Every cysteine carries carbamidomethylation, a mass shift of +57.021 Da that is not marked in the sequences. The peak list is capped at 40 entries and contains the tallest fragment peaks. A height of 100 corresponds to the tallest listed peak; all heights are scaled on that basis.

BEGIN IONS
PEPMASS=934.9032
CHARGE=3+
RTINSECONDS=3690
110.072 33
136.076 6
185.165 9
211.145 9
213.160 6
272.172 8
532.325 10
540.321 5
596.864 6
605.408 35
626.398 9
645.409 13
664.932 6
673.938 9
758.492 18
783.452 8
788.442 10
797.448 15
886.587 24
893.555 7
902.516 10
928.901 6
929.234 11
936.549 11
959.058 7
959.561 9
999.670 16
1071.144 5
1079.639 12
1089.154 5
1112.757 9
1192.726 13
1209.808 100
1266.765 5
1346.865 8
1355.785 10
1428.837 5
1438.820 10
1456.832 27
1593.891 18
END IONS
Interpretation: VLSVARPGLWLYTHPLIKLLFLPR
Posterior probability: 0.99
Not ruled out: none
PTMs: none
Chemical formula: C138H220N34O28
Theoretical neutral mass: 2801.6836 Da
Precursor mass error: +1.5 ppm
Intensity explained: 94%
Bond coverage: 15 of 23
Residues whose order the peaks leave open: V1-L2, S3-R6, P7-L9, F21-L22, P23-R24
Explained peaks: y2 272.172 | y4 532.325 | y5 645.409 | y6 758.492 | y7 886.587 | y8 999.670 | y9 1112.757 | y10 1209.808 | y10++ 605.408 | y11 1346.865 | y11++ 673.938 | y18++ 1089.154 | b2 213.160 | b6 626.398 | b9 893.555 | b10 1079.639 | b10++ 540.321 | b11 1192.726 | b11++ 596.864 | b12 1355.785 | b13 1456.832 | b14 1593.891 | b14++ 797.448 | b16++ 902.516 | b17++ 959.058 | b13-H2O 1438.820 | b14-H2O++ 788.442 | b19-NH3++ 1071.144 | a2 185.165 | a13 1428.837 | precursor-H2O+++ 928.901 | precursor-NH3+++ 929.234 | int PL 211.145 | imm. H 110.072 | imm. Y 136.076 | b17++ M+1 959.561

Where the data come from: organism=Homo sapiens. Cleavage enzyme: trypsin. Fragment ions were generated by HCD.